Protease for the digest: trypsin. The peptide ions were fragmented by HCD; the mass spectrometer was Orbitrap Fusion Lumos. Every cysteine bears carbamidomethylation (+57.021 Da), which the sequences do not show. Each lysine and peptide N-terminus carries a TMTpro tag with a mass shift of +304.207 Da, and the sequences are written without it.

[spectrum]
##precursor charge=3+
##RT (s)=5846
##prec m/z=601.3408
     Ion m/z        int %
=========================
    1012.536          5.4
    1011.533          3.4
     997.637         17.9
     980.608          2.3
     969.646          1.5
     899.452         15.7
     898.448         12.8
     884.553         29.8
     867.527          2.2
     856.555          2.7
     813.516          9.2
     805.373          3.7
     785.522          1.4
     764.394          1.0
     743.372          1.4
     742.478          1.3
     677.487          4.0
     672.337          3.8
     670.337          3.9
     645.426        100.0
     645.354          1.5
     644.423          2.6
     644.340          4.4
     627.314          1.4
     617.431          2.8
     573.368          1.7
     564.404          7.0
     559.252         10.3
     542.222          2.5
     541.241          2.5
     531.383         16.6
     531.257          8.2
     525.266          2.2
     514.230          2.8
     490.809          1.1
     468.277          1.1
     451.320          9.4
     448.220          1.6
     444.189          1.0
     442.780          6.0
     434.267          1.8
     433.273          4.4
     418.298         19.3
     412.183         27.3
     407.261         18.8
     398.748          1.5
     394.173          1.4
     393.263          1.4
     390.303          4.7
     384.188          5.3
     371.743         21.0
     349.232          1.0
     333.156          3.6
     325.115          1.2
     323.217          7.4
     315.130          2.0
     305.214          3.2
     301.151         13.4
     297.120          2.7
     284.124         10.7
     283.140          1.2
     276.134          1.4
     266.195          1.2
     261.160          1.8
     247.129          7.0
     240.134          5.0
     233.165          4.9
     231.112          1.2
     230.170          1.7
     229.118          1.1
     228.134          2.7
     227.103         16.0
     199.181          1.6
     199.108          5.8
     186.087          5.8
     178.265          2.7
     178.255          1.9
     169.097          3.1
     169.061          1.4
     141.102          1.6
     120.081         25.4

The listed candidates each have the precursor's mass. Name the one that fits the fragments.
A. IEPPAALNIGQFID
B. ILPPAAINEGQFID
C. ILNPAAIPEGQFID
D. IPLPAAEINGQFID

C fits best. Matched b and y ions stand at 2 for A, 3 for B, 9 for C and 2 for D.

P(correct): 99%
Fragment annotation: y2 at 247.13, y7 at 805.37, b1 at 418.30, b2 at 531.38, b3 at 645.43, b4 at 742.48, b5 at 813.52, b6 at 884.55, b7 at 997.64, y2-18 at 229.12, b6-17 at 867.53, b7-17 at 980.61, a1 at 390.30, a3 at 617.43, a5 at 785.52, a6 at 856.56, a7 at 969.65, int. PA-28 at 141.10, int. PA at 169.10, int. GQ at 186.09, int. PE-28 at 199.11, int. PE at 227.10, int. LN at 228.13, int. FI-28 at 233.17, int. PAA at 240.13, int. FI at 261.16, int. QF at 276.13, int. NPA at 283.14, int. PEG at 284.12, int. EGQ-18 at 297.12, int. EGQ at 315.13, int. GQF at 333.16, int. PEGQ at 412.18, int. PEGQF at 559.25, int. PEGQFI at 672.34, immonium F at 120.08, intact tag at 305.21